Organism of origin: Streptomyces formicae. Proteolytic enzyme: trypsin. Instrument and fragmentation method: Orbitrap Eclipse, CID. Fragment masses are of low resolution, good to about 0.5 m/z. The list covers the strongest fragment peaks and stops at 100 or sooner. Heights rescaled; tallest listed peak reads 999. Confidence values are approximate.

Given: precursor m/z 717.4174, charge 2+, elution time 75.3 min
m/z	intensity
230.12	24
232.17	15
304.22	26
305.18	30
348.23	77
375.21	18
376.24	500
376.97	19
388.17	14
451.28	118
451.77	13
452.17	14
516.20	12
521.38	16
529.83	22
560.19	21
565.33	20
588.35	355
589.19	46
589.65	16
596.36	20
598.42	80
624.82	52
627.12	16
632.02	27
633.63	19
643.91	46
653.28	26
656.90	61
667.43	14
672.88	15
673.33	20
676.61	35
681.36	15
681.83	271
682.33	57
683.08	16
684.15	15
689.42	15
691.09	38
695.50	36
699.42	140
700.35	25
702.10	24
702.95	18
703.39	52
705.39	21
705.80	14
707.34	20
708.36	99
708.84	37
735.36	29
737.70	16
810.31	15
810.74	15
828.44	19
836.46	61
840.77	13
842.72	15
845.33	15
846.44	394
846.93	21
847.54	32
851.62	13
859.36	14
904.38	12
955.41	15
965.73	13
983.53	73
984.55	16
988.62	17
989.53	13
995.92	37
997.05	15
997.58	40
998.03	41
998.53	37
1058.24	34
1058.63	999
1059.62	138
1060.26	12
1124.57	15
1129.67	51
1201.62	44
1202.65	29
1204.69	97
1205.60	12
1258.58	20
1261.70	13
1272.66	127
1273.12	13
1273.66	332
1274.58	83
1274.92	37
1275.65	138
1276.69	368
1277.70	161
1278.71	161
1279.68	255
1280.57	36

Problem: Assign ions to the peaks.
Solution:
y1 +K(tmtpro): 451.28
y2 +F: 598.42
y3 +T: 699.42
y4 +F: 846.44
y6 +PD: 1058.63
y6^2: 529.83
b1 +(tmtpro)-A: 376.24
b3 +PD: 588.35
b4 +F: 735.36
b5 +T: 836.46
b6 +F: 983.53
y3-NH3: 682.33
a1: 348.23
p-H2O^2: 708.36
b3 13C: 589.19
y3 13C: 700.35
b6 13C: 984.55
y6 13C: 1059.62

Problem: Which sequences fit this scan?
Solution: (tmtpro)-APDFTFK(tmtpro)
Reliability: 0.99

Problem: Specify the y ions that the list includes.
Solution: y1, y2, y3, y4 and y6.

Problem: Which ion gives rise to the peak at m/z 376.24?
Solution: Assignment for m/z 376.24: b1, i.e. the first residue (A), charge 1+.

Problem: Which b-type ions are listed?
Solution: b1, b3, b4, b5 and b6.